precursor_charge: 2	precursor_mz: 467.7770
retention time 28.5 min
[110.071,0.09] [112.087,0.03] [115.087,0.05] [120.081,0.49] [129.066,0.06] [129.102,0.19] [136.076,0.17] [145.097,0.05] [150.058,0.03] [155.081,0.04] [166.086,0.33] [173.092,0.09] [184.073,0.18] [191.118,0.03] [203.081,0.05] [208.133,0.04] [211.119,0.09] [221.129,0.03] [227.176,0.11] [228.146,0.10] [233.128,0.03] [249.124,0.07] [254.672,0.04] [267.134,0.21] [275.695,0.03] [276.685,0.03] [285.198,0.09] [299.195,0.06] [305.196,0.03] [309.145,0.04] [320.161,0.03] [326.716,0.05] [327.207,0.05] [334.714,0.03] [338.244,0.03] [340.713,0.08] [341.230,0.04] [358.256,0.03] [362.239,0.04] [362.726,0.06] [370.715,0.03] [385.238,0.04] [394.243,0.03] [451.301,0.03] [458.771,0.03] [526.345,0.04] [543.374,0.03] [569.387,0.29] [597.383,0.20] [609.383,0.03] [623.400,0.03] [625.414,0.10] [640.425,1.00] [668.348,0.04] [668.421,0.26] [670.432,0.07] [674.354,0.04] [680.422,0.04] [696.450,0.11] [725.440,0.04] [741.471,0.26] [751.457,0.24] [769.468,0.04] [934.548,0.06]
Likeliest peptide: ARIKGAATF (confidence 99%)
Modified residues: none | Chemical formula: C42H71N13O11 | Theoretical neutral mass: 933.5396 Da | Cleavages seen: 6 of 8 | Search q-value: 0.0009 | Source protein: Transforming growth factor-beta receptor-associated protein 1 (TGFBRAP1, Q8WUH2) | Precursor neutral mass: 933.539 Da
Fragment assignments:
[110.071,0.09](none) [112.087,0.03](Imm-R-NH3) [115.087,0.05](none) [120.081,0.49](Imm-F) [129.066,0.06](none) [129.102,0.19](none) [136.076,0.17](none) [145.097,0.05](none) [150.058,0.03](none) [155.081,0.04](none) [166.086,0.33](y1) [173.092,0.09](none) [184.073,0.18](none) [191.118,0.03](none) [203.081,0.05](none) [208.133,0.04](none) [211.119,0.09](b2-NH3) [221.129,0.03](none) [227.176,0.11](none) [228.146,0.10](b2) [233.128,0.03](none) [249.124,0.07](y2-H2O) [254.672,0.04](b5-H2O^2) [267.134,0.21](y2) [275.695,0.03](none) [276.685,0.03](none) [285.198,0.09](none) [299.195,0.06](b6^2) [305.196,0.03](none) [309.145,0.04](none) [320.161,0.03](y3-H2O) [326.716,0.05](none) [327.207,0.05](none) [334.714,0.03](b7^2) [338.244,0.03](none) [340.713,0.08](none) [341.230,0.04](b3) [358.256,0.03](none) [362.239,0.04](none) [362.726,0.06](none) [370.715,0.03](none) [385.238,0.04](b8^2) [394.243,0.03](none) [451.301,0.03](none) [458.771,0.03](p-H2O^2) [526.345,0.04](b5) [543.374,0.03](none) [569.387,0.29](a6) [597.383,0.20](b6) [609.383,0.03](none) [623.400,0.03](none) [625.414,0.10](none) [640.425,1.00](a7) [668.348,0.04](none) [668.421,0.26](b7) [670.432,0.07](none) [674.354,0.04](none) [680.422,0.04](none) [696.450,0.11](none) [725.440,0.04](none) [741.471,0.26](a8) [751.457,0.24](b8-H2O) [769.468,0.04](b8) [934.548,0.06](p)

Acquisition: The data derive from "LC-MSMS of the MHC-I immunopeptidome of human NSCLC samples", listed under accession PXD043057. Sample: Homo sapiens. No protease was used to prepare these peptides. The experiment used orbitrap as its mass spectrometer.